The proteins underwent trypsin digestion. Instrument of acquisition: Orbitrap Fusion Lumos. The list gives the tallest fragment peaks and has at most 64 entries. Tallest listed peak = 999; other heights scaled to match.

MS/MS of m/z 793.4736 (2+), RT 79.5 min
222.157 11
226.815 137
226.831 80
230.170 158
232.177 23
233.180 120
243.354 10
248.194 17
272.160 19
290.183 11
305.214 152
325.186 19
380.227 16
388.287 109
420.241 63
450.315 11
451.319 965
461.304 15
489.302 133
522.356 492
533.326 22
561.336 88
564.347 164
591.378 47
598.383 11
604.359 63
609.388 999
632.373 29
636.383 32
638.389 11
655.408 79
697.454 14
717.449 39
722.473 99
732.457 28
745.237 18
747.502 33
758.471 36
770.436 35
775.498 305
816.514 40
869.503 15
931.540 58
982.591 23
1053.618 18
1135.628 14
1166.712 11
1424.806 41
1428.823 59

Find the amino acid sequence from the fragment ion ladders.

Precursor record: m/z 793.4736 | charge 2+ | neutral mass 1584.933 Da.

y ions read from the C-terminal end; the starting point is water plus a proton (19.018):
y1 451.319: +432.301 = K(+304.21)
y2 598.383: +147.064 = F
y3 655.408: +57.025 = G
y4 770.436: +115.028 = D
y5 869.503: +99.067 = V
y6 982.591: +113.088 = L/I
y7 1053.618: +71.027 = A
y8 1166.712: +113.094 = L/I
Step from the last y ion to MH+: 419.23 = D with the terminal +304.21

Start at 1.007 (a proton) and follow the b series from the N-terminus:
b1 420.241: +419.234 = D with the terminal +304.21
b2 533.326: +113.085 = L/I
b3 604.359: +71.033 = A
b4 717.449: +113.090 = L/I
b5 816.514: +99.065 = V
b6 931.540: +115.026 = D
b8 1135.628: +204.088 = tentatively F + G, order unknown
Beyond the last b ion, up to the whole peptide (MH+, less water): 432.30 = K(+304.21)

Peptide match (tmtpro)-DIALVDGFK(tmtpro); calc. mass 1584.937 Da. The mass differences alone cannot distinguish L from I.

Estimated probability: 0.99
Peak labels: tag ion 305.214, b1 420.241, y1 451.319, b2 533.326, y2 598.383, b3 604.359, y3-NH3 638.389, y3 655.408, b4 717.449, y4 770.436, b5 816.514, y5 869.503, b6 931.540, y6 982.591, y7 1053.618, b8 1135.628, y8 1166.712